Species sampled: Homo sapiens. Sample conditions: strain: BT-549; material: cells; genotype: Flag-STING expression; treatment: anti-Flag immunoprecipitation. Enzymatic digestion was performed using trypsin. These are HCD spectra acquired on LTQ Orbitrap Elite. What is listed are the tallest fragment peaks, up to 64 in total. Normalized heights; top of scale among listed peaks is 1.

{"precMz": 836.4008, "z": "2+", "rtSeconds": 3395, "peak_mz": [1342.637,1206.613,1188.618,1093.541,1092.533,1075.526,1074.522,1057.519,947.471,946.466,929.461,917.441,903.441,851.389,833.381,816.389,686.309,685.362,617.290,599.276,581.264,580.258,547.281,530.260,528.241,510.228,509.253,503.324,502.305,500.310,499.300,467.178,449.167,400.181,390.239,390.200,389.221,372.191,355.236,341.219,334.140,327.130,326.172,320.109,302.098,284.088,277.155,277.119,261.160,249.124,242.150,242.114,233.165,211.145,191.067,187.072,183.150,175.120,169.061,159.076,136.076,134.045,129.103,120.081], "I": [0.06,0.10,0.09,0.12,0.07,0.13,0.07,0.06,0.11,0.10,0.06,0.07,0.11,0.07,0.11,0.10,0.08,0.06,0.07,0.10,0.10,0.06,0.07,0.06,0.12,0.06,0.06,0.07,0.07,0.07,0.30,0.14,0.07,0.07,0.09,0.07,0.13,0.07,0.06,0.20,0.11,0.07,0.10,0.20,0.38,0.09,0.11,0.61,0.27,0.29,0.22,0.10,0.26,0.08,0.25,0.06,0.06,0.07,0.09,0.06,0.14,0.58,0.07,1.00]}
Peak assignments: 134.05 -> y1, 191.07 -> y2, 320.11 -> y3, 467.18 -> y4, 580.26 -> y5, 159.08 -> b2, 617.29 -> b7, 851.39 -> b9, 1092.53 -> b11, 302.10 -> y3-H2O, 449.17 -> y4-H2O, 242.11 -> b3-H2O, 400.18 -> b5-H2O, 528.24 -> b6-H2O, 599.28 -> b7-H2O, 686.31 -> b8-H2O, 833.38 -> b9-H2O, 946.47 -> b10-H2O, 1074.52 -> b11-H2O, 169.06 -> internal EG-H2O, 187.07 -> internal EG, 233.17 -> internal FL-CO, 242.15 -> internal LQ, 249.12 -> internal FE-CO, 261.16 -> internal FL, 277.12 -> internal FE, 334.14 -> internal FEG, 355.24 -> internal LQL, 372.19 -> internal LFE-H2O, 389.22 -> internal FLQ, 390.20 -> internal LFE, 502.31 -> internal FLQL, 120.08 -> F immonium, 947.47 -> b10-H2O M+1
Best hit: GTTGTQASFLQLFEGD (confidence 99%)
Mods: none
Formula: C73H110N18O27
Protein match: Adenylosuccinate lyase (ADSL, P30566)
Organism: Homo sapiens
Observed mass: 1670.787 Da
Order taken from the database: G1-T2, T3-A7, S8-F9, L10-Q11